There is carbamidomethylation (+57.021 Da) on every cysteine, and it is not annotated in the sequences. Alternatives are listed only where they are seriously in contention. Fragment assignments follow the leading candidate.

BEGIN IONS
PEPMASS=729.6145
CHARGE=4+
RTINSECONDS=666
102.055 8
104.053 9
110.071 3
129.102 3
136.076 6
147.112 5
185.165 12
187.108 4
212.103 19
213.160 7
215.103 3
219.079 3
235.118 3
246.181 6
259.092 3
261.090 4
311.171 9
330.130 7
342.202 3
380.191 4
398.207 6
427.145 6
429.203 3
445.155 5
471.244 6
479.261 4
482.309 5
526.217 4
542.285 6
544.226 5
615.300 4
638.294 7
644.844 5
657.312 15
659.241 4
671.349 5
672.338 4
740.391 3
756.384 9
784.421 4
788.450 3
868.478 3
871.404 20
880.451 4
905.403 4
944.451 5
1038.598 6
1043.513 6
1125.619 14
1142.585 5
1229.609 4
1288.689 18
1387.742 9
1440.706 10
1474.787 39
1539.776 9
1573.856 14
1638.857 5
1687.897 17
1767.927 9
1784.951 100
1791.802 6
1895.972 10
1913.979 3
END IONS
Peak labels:
147.112  y1 +K
246.181  y2 +V
482.309  y4 +HV
740.391  y6 +EE
868.478  y7 +K
1038.598  y9 +GL
1125.619  y10 +S
1288.689  y11 +Y
644.844  y11^2
1387.742  y12 +V
1474.787  y13 +S
1573.856  y14 +V
1687.897  y15 +N
1784.951  y16 +P
1913.979  y17 +E
213.160  b2 +IV
342.202  b3 +E
471.244  b4 +E
542.285  b5 +A
657.312  b6 +D
756.384  b7 +V
871.404  b8 +D
129.102  y1-H2O
1767.927  y16-NH3
1895.972  y17-H2O
185.165  a2
187.108  internal VS
212.103  internal PN
215.103  internal DV
259.092  internal EE
261.090  internal ME
311.171  internal PNV
330.130  internal EEA
445.155  internal EEAD
102.055  imm(E)
104.053  imm(M)
110.071  imm(H)
136.076  imm(Y)
Interpretation: IVEEADVDMEPNVSVYSGLKEEHVVK
Match confidence: high
Next best: none in contention
Modified residues: none | Precursor error: +0.6 ppm | Share of listed intensity explained: 77% | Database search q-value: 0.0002 | Measured neutral mass: 2914.429 Da | Residues whose order the peaks leave open: I1-V2, G18-L19, H23-V24

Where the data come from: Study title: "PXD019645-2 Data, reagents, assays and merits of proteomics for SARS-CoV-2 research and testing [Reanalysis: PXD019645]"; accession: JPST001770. Digestion enzyme: trypsin. The mass spectrometer used for acquisition was Orbitrap Fusion Lumos.